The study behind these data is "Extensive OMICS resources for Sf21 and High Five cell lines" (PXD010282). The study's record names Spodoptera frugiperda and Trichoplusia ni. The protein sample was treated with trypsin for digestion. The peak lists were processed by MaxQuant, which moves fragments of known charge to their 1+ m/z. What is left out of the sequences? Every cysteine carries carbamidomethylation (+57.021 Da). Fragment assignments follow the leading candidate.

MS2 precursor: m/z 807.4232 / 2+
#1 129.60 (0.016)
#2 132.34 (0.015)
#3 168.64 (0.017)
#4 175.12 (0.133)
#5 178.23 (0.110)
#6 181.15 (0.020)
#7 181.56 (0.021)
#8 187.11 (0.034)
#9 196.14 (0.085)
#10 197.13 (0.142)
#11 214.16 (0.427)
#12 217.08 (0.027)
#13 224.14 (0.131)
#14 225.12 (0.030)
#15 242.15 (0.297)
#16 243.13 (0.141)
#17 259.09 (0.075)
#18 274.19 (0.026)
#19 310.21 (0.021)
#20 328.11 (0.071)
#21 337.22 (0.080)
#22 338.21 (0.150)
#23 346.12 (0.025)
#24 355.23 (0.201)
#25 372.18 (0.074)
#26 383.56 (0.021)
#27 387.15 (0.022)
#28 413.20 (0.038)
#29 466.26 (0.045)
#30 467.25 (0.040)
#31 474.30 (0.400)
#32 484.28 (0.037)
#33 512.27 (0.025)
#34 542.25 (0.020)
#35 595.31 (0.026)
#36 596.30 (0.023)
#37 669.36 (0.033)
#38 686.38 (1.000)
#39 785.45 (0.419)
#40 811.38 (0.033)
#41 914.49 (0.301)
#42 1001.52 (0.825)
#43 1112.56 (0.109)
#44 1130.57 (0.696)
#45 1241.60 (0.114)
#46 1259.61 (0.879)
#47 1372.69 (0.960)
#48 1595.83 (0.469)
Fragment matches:
175.12  y1
197.13  internal VP
214.16  a2
217.08  internal ES
224.14  b2-H2O
225.12  b2-NH3
242.15  b2
243.13  internal LE
259.09  internal EE
274.19  y2
328.11  internal EES-H2O
337.22  b3-H2O
338.21  b3-NH3
346.12  internal EES
355.23  b3
372.18  internal LEE
413.20  internal SEVP
466.26  b4-H2O
467.25  b4-NH3
474.30  y4
484.28  b4
512.27  internal PDTVV
595.31  b5-H2O
596.30  b5-NH3
669.36  y6-NH3
686.38  y6
785.45  y7
811.38  b7-H2O
914.49  y8
1001.52  y9
1112.56  y10-H2O
1130.57  y10
1241.60  b11
1259.61  y11
1372.69  y12
Suggested sequence: QLLEESEVPDTVVR - 0.99
Modifications: none
Calculated mass: 1612.8308 Da
Precursor mass error: +0.6 ppm
Matched intensity: 90%
Neutral mass: 1612.832 Da
Residues whose order the peaks leave open: Q1-L2, P9-D10